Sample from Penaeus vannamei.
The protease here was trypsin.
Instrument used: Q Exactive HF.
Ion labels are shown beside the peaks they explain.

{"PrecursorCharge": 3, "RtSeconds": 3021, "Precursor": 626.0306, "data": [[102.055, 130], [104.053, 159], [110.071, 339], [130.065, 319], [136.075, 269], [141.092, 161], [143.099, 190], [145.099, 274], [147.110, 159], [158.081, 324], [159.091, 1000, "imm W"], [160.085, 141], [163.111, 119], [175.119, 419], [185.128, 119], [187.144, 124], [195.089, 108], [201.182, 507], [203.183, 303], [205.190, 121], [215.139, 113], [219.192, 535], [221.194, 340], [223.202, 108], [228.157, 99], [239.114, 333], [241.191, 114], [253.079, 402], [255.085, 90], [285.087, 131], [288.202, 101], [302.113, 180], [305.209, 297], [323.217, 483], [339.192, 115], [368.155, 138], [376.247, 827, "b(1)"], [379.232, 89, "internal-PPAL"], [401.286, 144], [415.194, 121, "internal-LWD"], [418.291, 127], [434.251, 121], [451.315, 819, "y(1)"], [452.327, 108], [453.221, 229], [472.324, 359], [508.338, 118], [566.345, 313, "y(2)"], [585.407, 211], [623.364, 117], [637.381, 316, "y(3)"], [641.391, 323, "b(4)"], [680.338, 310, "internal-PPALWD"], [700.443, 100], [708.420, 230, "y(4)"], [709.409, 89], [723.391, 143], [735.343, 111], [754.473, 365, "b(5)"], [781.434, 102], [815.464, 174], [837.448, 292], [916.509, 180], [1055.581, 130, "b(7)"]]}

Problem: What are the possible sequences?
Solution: [+304.2054]-APPALWDLAADK[+304.2054]
Probability correct: 99%
Could also be: -

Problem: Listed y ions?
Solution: y1, y2, y3 and y4.

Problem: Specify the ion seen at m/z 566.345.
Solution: m/z 566.345 corresponds to y(2), i.e. the last 2 residues (DK), charge 1+.

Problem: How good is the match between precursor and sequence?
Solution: The calculated m/z equals 626.0311; accordingly, the error equals -0.8 ppm.

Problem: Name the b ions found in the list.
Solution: b1, b4, b5 and b7.